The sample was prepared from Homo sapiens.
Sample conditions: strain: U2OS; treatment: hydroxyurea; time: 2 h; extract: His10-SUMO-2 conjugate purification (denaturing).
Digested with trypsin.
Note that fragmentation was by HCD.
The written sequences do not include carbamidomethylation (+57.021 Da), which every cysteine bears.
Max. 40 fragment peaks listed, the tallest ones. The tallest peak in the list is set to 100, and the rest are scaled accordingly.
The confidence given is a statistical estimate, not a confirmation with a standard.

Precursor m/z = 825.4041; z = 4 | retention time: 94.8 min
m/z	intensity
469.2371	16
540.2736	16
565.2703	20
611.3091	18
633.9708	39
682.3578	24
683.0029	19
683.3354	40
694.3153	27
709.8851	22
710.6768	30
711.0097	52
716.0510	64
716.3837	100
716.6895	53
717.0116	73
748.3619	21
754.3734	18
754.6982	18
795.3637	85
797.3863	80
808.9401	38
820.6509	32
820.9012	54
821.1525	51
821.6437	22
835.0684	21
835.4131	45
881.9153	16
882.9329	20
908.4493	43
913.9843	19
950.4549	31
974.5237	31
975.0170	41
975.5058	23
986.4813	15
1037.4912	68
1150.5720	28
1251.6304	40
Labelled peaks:
y4: 565.2703
b17 3+: 633.9708
b18 3+: 683.0029
b18 3+ isotope: 683.3354
y5: 694.3153
b19 3+: 716.6895
b20 3+: 754.3734
y6: 795.3637
b21 3+: 797.3863
p-H2O 4+: 820.6509
p-NH3 4+: 820.9012
p-NH3 4+ isotope: 821.1525
b22 3+: 835.0684
b16 2+: 881.9153
y7: 908.4493
b17 2+: 950.4549
y8: 1037.4912
y9: 1150.5720
y10: 1251.6304
Ranked matches:
1) DLNHLLQQESGNRGAEHFTIELTEENFR isolated at M+1 - 0.90
Mods: none | Calculated monoisotopic mass: 3296.5810 Da | Matched intensity: 52% | Backbone bonds with an ion: 9 of 27 | Observed mass: 3297.587 Da (M+1 peak) | Residues whose order the peaks leave open: D1-E16, E25-R28